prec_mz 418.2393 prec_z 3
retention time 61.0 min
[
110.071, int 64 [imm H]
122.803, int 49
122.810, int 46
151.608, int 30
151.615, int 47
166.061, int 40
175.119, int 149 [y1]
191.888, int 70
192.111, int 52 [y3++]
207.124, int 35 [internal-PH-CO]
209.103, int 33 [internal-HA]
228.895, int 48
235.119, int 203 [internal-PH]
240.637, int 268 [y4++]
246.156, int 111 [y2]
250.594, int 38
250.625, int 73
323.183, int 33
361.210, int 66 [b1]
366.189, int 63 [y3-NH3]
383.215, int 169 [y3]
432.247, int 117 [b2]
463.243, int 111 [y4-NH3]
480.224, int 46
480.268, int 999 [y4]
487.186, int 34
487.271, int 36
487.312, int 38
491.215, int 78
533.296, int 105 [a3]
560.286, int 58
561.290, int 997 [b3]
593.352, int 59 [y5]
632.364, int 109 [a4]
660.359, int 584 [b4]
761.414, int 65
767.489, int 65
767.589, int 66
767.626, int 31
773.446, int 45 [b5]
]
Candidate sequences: {"[TMT6plex]-MAEVIPHAR": 0.99}
Modifications: a TMT 6/10/11-plex tag on the N-terminus | Mass error: +0.0 ppm | Share of listed intensity explained: 81% | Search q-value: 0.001 | Precursor neutral mass: 1251.696 Da

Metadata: Species: Lacticaseibacillus rhamnosus. Sample details: strain: BS-Pro-8 (KCTC 15876BP); material: bacterial vesicles (extracellular vesicles and cell-derived vesicles, pooled); method: TMT 6-plex, nano-LC C18, Orbitrap Exploris 480; tmt channels: extracellular vesicles and cell-derived vesicles. Peptides were produced with trypsin as the protease. These are HCD spectra.